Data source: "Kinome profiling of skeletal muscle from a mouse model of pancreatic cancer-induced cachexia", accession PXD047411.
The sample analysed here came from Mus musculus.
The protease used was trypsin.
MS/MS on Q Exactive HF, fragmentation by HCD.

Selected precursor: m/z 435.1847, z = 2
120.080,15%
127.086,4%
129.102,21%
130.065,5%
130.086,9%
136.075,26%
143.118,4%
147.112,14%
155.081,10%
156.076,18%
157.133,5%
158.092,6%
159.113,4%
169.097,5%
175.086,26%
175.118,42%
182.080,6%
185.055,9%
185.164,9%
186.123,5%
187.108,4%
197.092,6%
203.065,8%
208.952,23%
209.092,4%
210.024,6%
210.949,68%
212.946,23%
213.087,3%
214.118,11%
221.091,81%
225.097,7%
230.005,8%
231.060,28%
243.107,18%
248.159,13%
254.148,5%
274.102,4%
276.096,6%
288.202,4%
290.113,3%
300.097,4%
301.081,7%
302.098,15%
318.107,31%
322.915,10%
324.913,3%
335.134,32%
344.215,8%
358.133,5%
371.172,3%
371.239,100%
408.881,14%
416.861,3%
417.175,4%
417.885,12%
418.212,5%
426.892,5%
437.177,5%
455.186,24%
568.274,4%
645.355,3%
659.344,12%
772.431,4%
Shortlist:
1. DDALPDSH	very high, 99%
Molecular formula: C35H52N10O16 | Monoisotopic mass: 868.3563 Da | Intensity explained: 15% | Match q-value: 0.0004 | Protein match: Phosphorylase b kinase gamma catalytic chain, skeletal muscle/heart isoform (Phkg1, P07934) | Species: Mus musculus | Cleavage: one end was not made by the enzyme
Assigned peaks: y1 = 156.076 | y2 = 243.107 | y3 = 358.133 | y4 = 455.186 | y5 = 568.274 | b2 = 231.060 | b3 = 302.098 | y2-H2O = 225.097 | y4-H2O = 437.177 | a2 = 203.065 | a3 = 274.102